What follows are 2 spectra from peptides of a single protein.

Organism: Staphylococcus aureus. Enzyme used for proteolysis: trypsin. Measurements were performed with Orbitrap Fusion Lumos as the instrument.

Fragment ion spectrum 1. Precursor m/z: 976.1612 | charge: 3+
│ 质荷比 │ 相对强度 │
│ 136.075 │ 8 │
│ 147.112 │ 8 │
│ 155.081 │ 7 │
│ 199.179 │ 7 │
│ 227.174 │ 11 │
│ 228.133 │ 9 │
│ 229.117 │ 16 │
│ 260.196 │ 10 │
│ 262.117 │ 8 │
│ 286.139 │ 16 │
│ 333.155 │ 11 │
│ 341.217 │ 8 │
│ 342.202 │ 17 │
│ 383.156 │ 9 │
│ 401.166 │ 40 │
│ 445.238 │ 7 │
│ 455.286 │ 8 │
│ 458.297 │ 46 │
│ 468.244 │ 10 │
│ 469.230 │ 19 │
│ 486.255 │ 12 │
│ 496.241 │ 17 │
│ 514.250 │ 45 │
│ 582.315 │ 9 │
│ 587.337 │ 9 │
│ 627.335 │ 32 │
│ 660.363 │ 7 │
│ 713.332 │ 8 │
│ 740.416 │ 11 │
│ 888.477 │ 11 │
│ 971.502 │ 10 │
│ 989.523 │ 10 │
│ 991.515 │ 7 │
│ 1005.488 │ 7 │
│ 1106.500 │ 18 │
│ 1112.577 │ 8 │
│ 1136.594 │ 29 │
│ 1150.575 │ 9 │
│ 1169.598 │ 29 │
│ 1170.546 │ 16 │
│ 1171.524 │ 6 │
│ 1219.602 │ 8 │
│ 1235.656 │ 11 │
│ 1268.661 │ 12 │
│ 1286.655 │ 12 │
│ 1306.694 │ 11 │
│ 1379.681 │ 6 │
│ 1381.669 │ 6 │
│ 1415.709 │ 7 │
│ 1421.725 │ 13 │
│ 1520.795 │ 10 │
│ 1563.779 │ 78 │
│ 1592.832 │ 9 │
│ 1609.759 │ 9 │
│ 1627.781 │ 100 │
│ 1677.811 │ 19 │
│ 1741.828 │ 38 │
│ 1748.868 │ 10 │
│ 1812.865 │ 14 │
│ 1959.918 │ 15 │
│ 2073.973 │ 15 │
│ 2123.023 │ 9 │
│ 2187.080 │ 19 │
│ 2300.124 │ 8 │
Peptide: GDLDLIILNFANPDM[Oxidation]VGHSGMLEPTIK, 0.99
Peak labels:
- 1627.781: y15
- 1563.779: y15-CH4SO
- 458.297: y4
- 514.250: b5
- 401.166: b4
- 1741.828: y16
- 627.335: b6
- 1169.598: y11
- 2187.080: y20
- 342.202: y6-NH3^2
- 496.241: b5-H2O
- 286.139: b3
- 229.117: int(DL)
- 2073.973: y19
- 1959.918: y18
- 1812.865: y17
- 1268.661: y12
- 486.255: a5
- 333.155: int(NFA)
- 740.416: b7
- 227.174: int(LI)
- 888.477: y8
- 260.196: y2
- 1748.868: y17-CH4SO
- 1150.575: y21^2
- 383.156: b4-H2O
- 1609.759: y15-H2O
- 587.337: y5
- 228.133: int(LN)
- 1112.577: y10
- 455.286: int(LDLI)
- 262.117: int(NF)
- 147.112: y1
- 341.217: int(ILN)
- 2300.124: y21
- 199.179: int(LI-CO)
- 1415.709: y13
- 1381.669: b26-H2O^2

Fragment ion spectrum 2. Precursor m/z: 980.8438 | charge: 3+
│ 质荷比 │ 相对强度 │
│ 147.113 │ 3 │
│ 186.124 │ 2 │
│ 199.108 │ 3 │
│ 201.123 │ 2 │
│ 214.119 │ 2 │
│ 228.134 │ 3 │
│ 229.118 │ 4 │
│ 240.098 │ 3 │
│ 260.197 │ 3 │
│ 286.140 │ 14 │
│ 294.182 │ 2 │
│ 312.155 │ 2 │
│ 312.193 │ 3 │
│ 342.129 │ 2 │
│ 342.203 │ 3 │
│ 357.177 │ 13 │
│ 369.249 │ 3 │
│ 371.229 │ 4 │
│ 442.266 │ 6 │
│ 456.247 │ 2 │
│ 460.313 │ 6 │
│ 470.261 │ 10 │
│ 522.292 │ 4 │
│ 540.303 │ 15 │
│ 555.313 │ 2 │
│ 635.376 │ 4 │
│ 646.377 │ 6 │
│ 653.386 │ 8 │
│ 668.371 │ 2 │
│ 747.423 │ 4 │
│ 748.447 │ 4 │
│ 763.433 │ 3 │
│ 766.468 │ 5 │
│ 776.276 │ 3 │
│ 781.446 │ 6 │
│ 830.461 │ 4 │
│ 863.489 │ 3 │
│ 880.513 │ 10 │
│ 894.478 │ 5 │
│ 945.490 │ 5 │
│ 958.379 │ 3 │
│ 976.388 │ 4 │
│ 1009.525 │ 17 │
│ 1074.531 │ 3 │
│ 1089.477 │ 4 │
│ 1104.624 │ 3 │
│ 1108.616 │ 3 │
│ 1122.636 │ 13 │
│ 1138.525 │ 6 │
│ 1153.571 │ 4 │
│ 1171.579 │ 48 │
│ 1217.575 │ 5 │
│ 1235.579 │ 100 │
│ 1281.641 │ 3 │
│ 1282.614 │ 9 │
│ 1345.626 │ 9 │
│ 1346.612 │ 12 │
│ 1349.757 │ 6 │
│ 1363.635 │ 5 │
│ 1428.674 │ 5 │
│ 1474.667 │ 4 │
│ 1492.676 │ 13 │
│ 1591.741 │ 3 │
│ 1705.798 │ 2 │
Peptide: LGDLAPTLLDLLNVEQPEDM[Oxidation]TGESLIK, 0.98
Peak labels:
- 1235.579: y11
- 1171.579: y11-CH4SO
- 540.303: int(PTLLD)
- 286.140: b3
- 1122.636: b11
- 1492.676: y13
- 357.177: int(VEQ)
- 1346.612: y12-NH3
- 470.261: b5
- 1345.626: y12-H2O
- 653.386: int(PTLLDL)
- 1138.525: y10
- 781.446: b8
- 442.266: a5
- 646.377: y6
- 1349.757: b13
- 460.313: y4
- 945.490: y9-CH4SO
- 1217.575: y11-H2O
- 1363.635: y12
- 747.423: y7
- 1474.667: y13-H2O
- 830.461: y8-CH4SO
- 229.118: int(DL)
- 342.203: int(LLD)
- 1591.741: y14
- 763.433: b8-H2O
- 147.113: y1
- 1104.624: b11-H2O
- 1074.531: y10-CH4SO
- 312.193: int(PTL)
- 260.197: y2
- 199.108: int(PT)
- 228.134: int(LN)
- 1705.798: y15
- 214.119: int(NV)
- 186.124: int(NV-CO)
- 342.129: int(PED)
- 668.371: b7
- 456.247: int(DLLN)
- 201.123: int(SL)
- 294.182: int(PTL-H2O)

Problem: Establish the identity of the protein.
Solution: 2,3-bisphosphoglycerate-independent phosphoglycerate mutase (gpmI, P64269).

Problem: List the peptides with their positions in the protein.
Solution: GDLDLIILNFANPDMVGHSGMLEPTIK (384-410), LGDLAPTLLDLLNVEQPEDMTGESLIK (478-504).

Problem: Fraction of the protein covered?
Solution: 54 of 505 amino acid residues (11%).